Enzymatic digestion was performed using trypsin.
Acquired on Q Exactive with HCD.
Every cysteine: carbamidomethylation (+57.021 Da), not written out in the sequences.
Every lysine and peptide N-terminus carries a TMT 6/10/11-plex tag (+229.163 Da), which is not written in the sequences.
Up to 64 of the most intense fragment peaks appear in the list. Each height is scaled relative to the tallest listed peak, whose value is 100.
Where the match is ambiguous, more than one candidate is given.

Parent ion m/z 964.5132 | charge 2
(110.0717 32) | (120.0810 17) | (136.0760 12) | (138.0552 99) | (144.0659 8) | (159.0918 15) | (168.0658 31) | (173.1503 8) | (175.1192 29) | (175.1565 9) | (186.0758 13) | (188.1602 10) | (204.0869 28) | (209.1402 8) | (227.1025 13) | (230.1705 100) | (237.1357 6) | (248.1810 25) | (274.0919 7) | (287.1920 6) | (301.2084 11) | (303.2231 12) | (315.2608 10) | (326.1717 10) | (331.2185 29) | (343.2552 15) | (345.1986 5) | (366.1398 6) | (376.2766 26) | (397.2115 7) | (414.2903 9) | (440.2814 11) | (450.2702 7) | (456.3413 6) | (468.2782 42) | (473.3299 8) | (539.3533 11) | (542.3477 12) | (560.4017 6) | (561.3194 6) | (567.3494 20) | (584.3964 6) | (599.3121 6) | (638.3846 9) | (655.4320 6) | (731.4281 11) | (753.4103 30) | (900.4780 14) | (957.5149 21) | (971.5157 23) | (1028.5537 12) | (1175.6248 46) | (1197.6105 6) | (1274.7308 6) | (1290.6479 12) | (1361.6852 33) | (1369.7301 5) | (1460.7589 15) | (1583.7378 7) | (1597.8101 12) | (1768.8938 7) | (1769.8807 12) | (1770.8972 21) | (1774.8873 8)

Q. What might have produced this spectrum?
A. THVADFAPEVAWVTR
Estimated confidence: near certain
Next best: nothing close

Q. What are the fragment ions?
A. H immonium at 110.0717, F immonium at 120.0810, W immonium at 159.0918, y1 at 175.1192, HV-CO internal at 209.1402, PE internal at 227.1025, tag ion at 230.1705, HV internal at 237.1357, a1 at 303.2231, PEV internal at 326.1717, b1 at 331.2185, APEV internal at 397.2115, a2 at 440.2814, b2-H2O at 450.2702, b2 at 468.2782, a3 at 539.3533, y4 at 561.3194, b3 at 567.3494, b9++ at 599.3121, b4 at 638.3846, y6 at 731.4281, b5 at 753.4103, b6 at 900.4780, y8 at 957.5149, b7 at 971.5157, y9 at 1028.5537, y10 at 1175.6248, b9 at 1197.6105, y11 at 1290.6479, y12 at 1361.6852, y13 at 1460.7589, y14 at 1597.8101

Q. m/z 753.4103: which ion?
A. m/z 753.4103 is assigned as b5, that is, the first 5 residues (THVAD), charge 1+.

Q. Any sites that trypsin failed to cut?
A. None were missed.

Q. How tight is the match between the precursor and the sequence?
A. Error in ppm: -1.9 (calculated m/z 964.5150).